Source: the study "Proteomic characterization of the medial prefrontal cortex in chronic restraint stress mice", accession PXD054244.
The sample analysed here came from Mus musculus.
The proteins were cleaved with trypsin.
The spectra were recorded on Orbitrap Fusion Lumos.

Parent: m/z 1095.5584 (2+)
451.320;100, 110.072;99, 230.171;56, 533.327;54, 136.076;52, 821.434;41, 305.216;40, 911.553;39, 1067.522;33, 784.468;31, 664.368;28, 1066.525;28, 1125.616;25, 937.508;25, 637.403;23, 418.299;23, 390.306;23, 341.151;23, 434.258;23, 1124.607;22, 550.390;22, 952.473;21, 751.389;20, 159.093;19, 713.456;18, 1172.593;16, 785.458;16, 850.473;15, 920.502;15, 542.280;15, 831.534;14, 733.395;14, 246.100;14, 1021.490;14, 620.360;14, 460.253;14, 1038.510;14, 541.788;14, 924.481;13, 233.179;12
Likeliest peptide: (+304.21)-IDSSNMNPQDFWK(+304.21)
ID confidence: very likely, 90%
Calculated mass: 2189.1072 Da; Precursor mass error: -2.3 ppm; Explained intensity: 46%; Bonds covered: 9 of 12; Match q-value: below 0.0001; Taxon: Mus musculus; Precursor neutral mass: 2189.102 Da
Assigned peaks: 451.320 y1; 533.327 b2; 821.434 b5; 305.216 intact tag; 1067.522 b7 iso1; 784.468 y3; 1066.525 b7; 1125.616 y6 iso1; 637.403 y2; 418.299 b1; 390.306 a1; 1124.607 y6; 952.473 b6; 159.093 immonium W; 620.360 b3; 924.481 a6
Another precursor seems to contribute: (+304.21)-EVMSVSYASTNLEWLHGC(+57.02)PPPYHTFEEPTYVK(+304.21) (4+, m/z 1095.04): 550.390 y2; 664.368 b3; 713.456 y3; 850.473 b5; 911.553 y5